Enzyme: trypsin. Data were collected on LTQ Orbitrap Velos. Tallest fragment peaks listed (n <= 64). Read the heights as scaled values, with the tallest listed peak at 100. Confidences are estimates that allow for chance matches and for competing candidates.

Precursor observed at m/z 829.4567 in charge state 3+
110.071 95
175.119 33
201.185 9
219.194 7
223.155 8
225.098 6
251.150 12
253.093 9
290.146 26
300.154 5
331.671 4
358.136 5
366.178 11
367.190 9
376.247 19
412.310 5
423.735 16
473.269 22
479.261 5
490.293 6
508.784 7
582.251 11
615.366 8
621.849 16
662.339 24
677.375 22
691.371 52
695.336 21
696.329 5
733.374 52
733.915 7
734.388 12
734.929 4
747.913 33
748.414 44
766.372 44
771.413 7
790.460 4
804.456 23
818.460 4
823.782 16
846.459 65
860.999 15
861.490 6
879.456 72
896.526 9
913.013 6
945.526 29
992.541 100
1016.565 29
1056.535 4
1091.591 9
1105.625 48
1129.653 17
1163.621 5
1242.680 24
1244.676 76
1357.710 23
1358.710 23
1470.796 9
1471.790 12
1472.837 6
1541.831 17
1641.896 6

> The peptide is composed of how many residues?
The peptide is 20 residues long.

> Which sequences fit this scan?
[+304.2054]-ANGDALVALDHLILALYEDR, 99%

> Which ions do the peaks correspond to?
110.071 immonium H, 175.119 y1, 223.155 internal HL-CO, 225.098 internal DH-CO, 251.150 internal HL, 253.093 internal DH, 290.146 y2, 300.154 internal DAL, 358.136 internal NGDA, 366.178 internal LDH, 376.247 b1, 473.269 b2-NH3, 479.261 internal LDHL, 490.293 b2, 582.251 y4, 621.849 y10++, 662.339 b4, 691.371 b11++, 695.336 y5, 733.374 b5, 747.913 b12++, 748.414 b12++ isotope, 766.372 y6, 771.413 y13++, 804.456 b13++, 823.782 precursor-NH3+++, 846.459 b6, 860.999 b14++, 879.456 y7, 913.013 y16++, 945.526 b7, 992.541 y8, 1016.565 b8, 1105.625 y9, 1129.653 b9, 1242.680 y10, 1244.676 b10, 1357.710 y11, 1358.710 y11 isotope, 1470.796 y12, 1471.790 y12 isotope, 1541.831 y13

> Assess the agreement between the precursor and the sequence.
The calculated value is m/z 829.4567, and the resulting error is 0.0 ppm.

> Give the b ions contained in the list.
b1, b2, b4, b5, b6, b7, b8, b9, b10, b11, b12, b13 and b14.

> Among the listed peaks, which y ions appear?
y1, y2, y4, y5, y6, y7, y8, y9, y10, y11, y12, y13 and y16.